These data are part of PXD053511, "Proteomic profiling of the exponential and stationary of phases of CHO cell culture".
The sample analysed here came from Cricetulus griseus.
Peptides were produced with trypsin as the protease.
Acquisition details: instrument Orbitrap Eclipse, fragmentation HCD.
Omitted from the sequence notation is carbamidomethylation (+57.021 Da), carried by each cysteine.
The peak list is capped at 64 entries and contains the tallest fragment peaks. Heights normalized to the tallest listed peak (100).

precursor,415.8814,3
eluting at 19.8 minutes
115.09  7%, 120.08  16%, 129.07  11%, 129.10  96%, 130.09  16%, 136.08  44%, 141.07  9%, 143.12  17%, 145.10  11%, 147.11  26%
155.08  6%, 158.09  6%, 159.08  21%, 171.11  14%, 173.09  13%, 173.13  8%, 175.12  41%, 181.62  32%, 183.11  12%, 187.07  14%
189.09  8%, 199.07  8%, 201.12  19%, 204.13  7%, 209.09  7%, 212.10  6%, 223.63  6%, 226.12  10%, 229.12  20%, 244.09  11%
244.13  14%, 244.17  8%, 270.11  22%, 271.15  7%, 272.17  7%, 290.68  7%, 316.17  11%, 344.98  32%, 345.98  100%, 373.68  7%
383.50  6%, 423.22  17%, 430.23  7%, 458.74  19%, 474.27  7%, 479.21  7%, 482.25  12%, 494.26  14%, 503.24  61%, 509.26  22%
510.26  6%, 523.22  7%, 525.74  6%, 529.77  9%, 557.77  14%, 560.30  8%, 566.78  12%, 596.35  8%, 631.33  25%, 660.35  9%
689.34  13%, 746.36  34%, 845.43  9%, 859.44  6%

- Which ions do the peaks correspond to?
  158.09: y1-NH3 | 175.12: y1 | 201.12: a2 | 229.12: b2 | 316.17: y5^2+ | 373.68: y6^2+ | 423.22: y7^2+ | 458.74: y8^2+ | 503.24: y4 | 509.26: y9^2+ | 557.77: y10-H2O^2+ | 566.78: y10^2+ | 631.33: y5 | 746.36: y6 | 845.43: y7

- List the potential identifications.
  LDTAVDKPCAR
ID confidence: 99%

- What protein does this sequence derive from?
  Laminin subunit alpha-5 (Lama5, G3HGW6), residues 2925 to 2935 (other genes whose proteins hold it: 1).

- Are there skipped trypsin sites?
  It has none.